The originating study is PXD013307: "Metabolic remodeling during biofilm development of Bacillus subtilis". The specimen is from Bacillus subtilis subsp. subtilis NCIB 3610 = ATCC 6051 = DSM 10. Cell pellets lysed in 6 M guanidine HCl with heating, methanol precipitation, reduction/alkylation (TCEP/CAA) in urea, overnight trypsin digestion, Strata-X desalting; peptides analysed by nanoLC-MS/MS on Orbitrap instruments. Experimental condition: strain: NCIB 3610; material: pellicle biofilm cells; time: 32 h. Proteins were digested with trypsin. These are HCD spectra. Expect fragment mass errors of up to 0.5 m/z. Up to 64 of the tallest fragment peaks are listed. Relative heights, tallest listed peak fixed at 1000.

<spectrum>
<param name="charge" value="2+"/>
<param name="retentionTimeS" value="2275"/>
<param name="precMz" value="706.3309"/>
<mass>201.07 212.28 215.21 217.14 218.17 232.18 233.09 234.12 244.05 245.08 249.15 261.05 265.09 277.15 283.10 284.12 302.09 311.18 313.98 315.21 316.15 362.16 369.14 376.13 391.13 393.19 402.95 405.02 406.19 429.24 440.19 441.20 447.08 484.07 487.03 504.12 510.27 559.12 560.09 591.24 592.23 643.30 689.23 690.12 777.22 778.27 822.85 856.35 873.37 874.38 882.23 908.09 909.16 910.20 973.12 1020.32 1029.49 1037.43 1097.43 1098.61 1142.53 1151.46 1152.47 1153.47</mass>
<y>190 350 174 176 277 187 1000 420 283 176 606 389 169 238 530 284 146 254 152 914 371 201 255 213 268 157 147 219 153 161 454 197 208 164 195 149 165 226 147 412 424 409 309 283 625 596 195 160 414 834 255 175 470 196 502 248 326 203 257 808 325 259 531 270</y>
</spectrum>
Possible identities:
- LFDQMADSVTER, probability 99%
PTMs: none; Chemical formula: C59H94N16O22S; Theoretical neutral mass: 1410.6449 Da; Precursor error: +1.6 ppm; Backbone bonds with an ion: 5 of 11; From protein: Uncharacterized HTH-type transcriptional regulator YobS (yobS, O34892); Taxon: Bacillus subtilis
Peak assignments: y3 (405.02); y5 (591.24); y7 (777.22); y10 (1151.46); b2 (261.05); b3 (376.13); a2 (233.09); b4-NH3 or y4-NH3 (487.03); b4 or y4 (504.12); y8 or b8 (908.09)